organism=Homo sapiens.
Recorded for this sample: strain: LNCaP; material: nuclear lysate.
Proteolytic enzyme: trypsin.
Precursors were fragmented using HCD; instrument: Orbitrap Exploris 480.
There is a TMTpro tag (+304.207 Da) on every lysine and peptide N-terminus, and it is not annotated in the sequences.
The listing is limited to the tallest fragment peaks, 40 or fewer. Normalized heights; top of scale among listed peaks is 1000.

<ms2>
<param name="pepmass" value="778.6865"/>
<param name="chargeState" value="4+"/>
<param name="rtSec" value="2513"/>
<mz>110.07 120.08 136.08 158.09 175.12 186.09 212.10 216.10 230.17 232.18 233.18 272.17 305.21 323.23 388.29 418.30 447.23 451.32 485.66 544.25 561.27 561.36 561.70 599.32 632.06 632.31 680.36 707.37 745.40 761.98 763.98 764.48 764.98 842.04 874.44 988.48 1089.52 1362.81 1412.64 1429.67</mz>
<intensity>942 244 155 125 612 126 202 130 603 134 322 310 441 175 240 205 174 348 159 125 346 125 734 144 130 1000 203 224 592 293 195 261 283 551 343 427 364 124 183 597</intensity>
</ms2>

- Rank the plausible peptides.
  KKVWLDPNETNEIANANSR
Certainty: very strong, 99%

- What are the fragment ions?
  175.12 is y1, 447.23 is y4, 561.27 is y5, 632.31 is y6, 745.40 is y7, 874.44 is y8, 988.48 is y9, 1089.52 is y10, 1429.67 is y13, 485.66 is b4+++, 842.04 is b6++, 561.70 is b6+++, 632.06 is b8+++, 158.09 is y1-NH3, 544.25 is y5-NH3, 1412.64 is y13-NH3, 186.09 is AN internal, 212.10 is PN internal, 216.10 is TN internal, 305.21 is cleaved tag

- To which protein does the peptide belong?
  Large ribosomal subunit protein eL19 (RPL19, P84098), residues 20 to 38.

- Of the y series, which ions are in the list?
  y1, y4, y5, y6, y7, y8, y9, y10 and y13.

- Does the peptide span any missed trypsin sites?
  2 altogether: after K1 and K2.

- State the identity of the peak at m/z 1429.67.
  The signal at m/z 1429.67 corresponds to y13, namely the last 13 residues (PNETNEIANANSR), charge 1+.